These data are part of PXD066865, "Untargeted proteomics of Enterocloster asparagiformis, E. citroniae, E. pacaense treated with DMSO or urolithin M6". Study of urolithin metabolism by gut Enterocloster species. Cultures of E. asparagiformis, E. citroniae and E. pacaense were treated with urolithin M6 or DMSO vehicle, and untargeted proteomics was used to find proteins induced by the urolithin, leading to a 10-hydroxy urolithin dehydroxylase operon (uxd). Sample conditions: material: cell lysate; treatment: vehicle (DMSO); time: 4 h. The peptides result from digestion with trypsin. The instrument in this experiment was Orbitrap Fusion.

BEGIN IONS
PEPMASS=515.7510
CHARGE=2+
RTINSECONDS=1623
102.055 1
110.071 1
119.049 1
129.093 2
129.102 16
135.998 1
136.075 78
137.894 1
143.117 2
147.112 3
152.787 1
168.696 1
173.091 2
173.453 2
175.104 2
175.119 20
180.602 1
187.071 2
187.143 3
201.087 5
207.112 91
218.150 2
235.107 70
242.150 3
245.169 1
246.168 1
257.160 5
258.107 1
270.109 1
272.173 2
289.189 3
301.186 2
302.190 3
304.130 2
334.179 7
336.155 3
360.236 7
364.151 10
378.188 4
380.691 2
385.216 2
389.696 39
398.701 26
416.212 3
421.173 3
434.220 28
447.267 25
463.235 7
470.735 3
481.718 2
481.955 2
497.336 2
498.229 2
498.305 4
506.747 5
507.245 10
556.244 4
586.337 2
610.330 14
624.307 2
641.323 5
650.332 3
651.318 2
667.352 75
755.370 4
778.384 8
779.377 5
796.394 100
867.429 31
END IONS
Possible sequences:
#1 YAEGYSGKR - 99%
Modifications: none; Theoretical neutral mass: 1029.4880 Da; Mass error: -0.5 ppm; Share of listed intensity explained: 83%
Fragment matches: immonium E (102.055), immonium Y (136.075), internal AE-28 (173.091), y1 (175.119), internal EG (187.071), internal AE (201.087), a2 (207.112), b2 (235.107), internal AEG (258.107), y6(2+) (334.179), a3 (336.155), y3 (360.236), b3 (364.151), y7-18(2+) (389.696), y7(2+) (398.701), b4 (421.173), y8(2+) (434.220), y4 (447.267), prec-18(2+) (506.747), y5 (610.330), y6 (667.352), y7-18 (778.384), y7 (796.394), y8 (867.429)